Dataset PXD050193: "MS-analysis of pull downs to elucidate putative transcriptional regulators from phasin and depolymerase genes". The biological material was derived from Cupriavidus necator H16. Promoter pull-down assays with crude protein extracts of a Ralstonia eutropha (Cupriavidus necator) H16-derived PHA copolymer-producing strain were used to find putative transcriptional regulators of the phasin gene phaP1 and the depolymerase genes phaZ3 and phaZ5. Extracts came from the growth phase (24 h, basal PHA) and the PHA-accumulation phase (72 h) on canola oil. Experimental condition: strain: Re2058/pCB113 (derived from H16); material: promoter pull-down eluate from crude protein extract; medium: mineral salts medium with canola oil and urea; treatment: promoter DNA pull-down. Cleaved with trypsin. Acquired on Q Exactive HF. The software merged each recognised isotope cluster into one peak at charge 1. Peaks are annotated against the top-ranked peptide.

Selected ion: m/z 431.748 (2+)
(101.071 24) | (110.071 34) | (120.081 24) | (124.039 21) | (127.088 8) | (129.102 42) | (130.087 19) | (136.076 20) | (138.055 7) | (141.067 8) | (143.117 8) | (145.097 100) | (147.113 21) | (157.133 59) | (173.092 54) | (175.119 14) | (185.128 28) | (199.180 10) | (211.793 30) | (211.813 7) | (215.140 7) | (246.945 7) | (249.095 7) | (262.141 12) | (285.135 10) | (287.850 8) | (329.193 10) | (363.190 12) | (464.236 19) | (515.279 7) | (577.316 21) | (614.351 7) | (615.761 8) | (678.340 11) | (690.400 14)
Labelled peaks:
m/z 147.113: y1 +K
m/z 262.141: y2 +D
m/z 363.190: y3 +T
m/z 464.236: y4 +T
m/z 577.316: y5 +L
m/z 690.400: y6 +I
m/z 173.092: b2 +TA
m/z 129.102: y1-18
m/z 130.087: y1-17
m/z 145.097: a2
Plausible peptides:
* TAILTTDK	99%
PTMs: none
Chemical formula: C37H67N9O14
Monoisotopic mass: 861.4807 Da
Matched intensity: 45%
Bonds covered: 6 of 7
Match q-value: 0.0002
From protein: Beta sliding clamp (dnaN, Q0KFR7)
Taxon: Cupriavidus necator
Residues whose order the peaks leave open: T1-A2